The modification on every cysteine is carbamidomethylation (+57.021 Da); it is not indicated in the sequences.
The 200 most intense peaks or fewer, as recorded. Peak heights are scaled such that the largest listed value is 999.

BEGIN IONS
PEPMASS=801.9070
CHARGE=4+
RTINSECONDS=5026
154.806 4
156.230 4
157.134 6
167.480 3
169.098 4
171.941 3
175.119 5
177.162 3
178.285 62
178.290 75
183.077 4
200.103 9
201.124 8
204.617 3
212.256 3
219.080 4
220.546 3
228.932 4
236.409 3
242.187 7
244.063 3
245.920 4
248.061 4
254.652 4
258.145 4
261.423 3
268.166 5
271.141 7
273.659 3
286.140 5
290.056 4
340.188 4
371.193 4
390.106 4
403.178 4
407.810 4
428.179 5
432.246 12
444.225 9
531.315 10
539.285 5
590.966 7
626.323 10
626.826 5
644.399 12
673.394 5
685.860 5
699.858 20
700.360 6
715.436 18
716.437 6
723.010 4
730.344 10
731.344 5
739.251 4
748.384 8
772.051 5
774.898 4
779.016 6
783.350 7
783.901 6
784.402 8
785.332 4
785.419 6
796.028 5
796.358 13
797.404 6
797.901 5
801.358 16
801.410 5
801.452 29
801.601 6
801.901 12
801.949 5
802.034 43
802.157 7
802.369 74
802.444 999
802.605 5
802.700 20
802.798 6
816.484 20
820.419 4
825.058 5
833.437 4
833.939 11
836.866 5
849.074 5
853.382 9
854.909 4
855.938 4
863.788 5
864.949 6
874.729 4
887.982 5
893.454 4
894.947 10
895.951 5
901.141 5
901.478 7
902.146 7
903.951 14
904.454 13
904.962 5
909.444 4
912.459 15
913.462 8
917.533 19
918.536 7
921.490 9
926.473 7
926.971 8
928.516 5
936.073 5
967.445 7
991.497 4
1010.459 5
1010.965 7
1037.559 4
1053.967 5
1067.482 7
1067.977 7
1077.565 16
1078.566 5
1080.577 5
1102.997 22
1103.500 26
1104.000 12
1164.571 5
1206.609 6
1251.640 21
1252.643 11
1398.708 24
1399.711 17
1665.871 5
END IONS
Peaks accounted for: 432.246 [y_4], 531.315 [y_5 +V], 644.399 [y_6 +L], 715.436 [y_7 +A], 816.484 [y_8 +T], 917.533 [y_9 +T], 1077.565 [y_10 +C], 539.285 [y_10^2], 1206.609 [y_11 +E], 903.951 [y_17^2], 286.140 [b_3 +LDG], 912.459 [b_9], 1251.640 [b_12 +PLE], 626.323 [b_12^2], 1398.708 [b_13 +F], 699.858 [b_13^2], 748.384 [b_14^2 +P], 783.901 [b_15^2 +A], 1665.871 [b_16 +V], 833.437 [b_16^2], 926.473 [b_18^2 +AD], 894.947 [y_17-18^2], 991.497 [b_10-18], 774.898 [b_15-18^2], 201.124 [a_2], 258.145 [a_3], 797.404 [precursor-18^4], 801.901 [precursor^4], 268.166 [int PAV], 340.188 [int PLE], 626.826 [b_12^2+i], 700.360 [b_13^2+i], 716.437 [y_7+i], 784.402 [b_15^2+i], 802.157 [precursor^4+i], 904.454 [y_17^2+i], 904.962 [y_17^2+2i], 913.462 [b_9+i], 918.536 [y_9+i], 926.971 [b_18^2+i], 1078.566 [y_10+i], 1252.643 [b_12+i], 1399.711 [b_13+i]
Putative IDs:
1. LDGASLHFAPLEFPAVADFECTTALVE(+14.02)AAK [0.85]
PTMs: methylation on E27
Theoretical neutral mass: 3203.5849 Da
Error: +4.4 ppm
Matched intensity: 19%
Cleavages seen: 16 of 29
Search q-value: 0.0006
Protein: Uridine phosphorylase (udp, P12758)
Precursor neutral mass: 3203.599 Da
Stretches of unproven order: L1-G3, A4-A9, P10-E12, A17-D18, E27-K30

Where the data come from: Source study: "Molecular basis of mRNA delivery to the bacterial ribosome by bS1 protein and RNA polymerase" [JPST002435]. The sample was obtained from Escherichia coli. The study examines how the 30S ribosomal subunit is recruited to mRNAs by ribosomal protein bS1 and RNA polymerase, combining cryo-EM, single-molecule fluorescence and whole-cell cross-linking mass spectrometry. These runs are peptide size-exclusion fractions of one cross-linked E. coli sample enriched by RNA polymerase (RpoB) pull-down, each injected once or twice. Whole-cell cross-linking of E. coli, RpoB pull-down, digestion, peptide size-exclusion chromatography fractionation; LC-MS/MS on Orbitrap Fusion Lumos. Sample details: fraction: peptide SEC fraction 5. The digesting enzyme was trypsin. For these measurements the instrument was Orbitrap Fusion Lumos and fragmentation was done by HCD.